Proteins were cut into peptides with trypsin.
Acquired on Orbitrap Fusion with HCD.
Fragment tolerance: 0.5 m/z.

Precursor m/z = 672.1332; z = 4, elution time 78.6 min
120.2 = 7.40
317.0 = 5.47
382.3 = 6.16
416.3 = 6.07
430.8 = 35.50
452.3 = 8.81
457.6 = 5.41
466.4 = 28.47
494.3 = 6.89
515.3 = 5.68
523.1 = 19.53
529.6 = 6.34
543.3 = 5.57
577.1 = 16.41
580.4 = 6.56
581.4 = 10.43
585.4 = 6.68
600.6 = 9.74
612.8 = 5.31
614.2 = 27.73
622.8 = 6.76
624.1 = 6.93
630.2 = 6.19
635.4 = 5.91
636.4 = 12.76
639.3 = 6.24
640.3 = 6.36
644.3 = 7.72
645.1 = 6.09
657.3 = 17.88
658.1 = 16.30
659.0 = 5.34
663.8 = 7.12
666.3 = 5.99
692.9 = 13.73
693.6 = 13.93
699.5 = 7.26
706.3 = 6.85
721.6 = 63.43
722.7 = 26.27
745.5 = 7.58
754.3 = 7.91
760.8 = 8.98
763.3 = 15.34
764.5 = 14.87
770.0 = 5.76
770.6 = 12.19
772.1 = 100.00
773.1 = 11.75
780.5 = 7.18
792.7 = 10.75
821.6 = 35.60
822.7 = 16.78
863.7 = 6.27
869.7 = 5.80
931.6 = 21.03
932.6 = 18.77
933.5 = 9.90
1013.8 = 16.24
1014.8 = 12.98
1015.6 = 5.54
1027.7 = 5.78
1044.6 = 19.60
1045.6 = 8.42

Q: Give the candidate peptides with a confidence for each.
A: HGLTPEAGPALVTGASGGVGSVAVALLKR
ID confidence: 99%

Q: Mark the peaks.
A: 416.3 is y3+; 529.6 is y4+; 600.6 is y5+; 699.5 is y6+; 770.6 is y7+; 869.7 is y8+; 1013.8 is y10+; 585.4 is y12++; 657.3 is y14++; 692.9 is y15++; 721.6 is y16++; 772.1 is y17++; 821.6 is y18++; 635.4 is b6+; 706.3 is b7+; 763.3 is b8+; 382.3 is b8++; 430.8 is b9++; 931.6 is b10+; 466.4 is b10++; 1044.6 is b11+; 523.1 is b11++; 622.8 is b13++; 1014.8 is y10+ iso1; 1045.6 is b11+ iso1

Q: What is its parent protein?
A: Oxidoreductase (KEC54_21870, A0AAX3WEQ0), residues 144 to 172 (shared; other genes: 1).